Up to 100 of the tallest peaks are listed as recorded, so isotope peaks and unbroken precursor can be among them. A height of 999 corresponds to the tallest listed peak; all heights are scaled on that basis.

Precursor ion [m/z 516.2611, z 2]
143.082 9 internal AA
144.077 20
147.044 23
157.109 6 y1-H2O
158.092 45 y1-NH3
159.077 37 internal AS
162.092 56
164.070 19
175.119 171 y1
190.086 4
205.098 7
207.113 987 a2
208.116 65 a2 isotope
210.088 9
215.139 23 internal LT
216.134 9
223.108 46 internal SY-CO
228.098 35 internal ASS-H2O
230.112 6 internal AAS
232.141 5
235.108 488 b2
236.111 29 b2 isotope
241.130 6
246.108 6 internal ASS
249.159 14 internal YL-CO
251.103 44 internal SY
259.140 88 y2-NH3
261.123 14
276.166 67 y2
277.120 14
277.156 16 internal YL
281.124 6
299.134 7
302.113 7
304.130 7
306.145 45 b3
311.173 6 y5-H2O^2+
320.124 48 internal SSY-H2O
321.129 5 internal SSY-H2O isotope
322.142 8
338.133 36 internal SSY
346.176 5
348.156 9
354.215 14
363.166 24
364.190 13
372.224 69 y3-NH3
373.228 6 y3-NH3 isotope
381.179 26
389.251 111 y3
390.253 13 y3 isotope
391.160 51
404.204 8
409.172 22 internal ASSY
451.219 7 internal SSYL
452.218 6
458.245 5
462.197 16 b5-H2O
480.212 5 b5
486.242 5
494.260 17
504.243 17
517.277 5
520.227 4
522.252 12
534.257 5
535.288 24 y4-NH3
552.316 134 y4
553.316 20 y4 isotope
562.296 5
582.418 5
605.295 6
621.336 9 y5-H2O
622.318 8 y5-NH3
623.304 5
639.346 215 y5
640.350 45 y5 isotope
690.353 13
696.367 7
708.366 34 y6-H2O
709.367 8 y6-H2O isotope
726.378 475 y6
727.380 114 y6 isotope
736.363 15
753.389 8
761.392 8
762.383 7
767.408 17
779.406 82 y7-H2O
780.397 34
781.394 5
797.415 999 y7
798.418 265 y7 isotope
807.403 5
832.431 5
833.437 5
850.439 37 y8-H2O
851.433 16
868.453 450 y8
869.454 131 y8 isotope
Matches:
#1 YAASSYLTR (confidence 0.99)
PTMs: none; Calculated mass: 1030.5084 Da; Precursor mass error: -0.7 ppm; Share of listed intensity explained: 90%; Cleavages seen: 8 of 8; Residues whose order the peaks leave open: none

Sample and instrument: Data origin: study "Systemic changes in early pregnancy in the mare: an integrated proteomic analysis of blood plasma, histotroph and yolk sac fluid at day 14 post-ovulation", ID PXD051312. The material is from Equus caballus. Proteins were digested with trypsin. These are HCD spectra.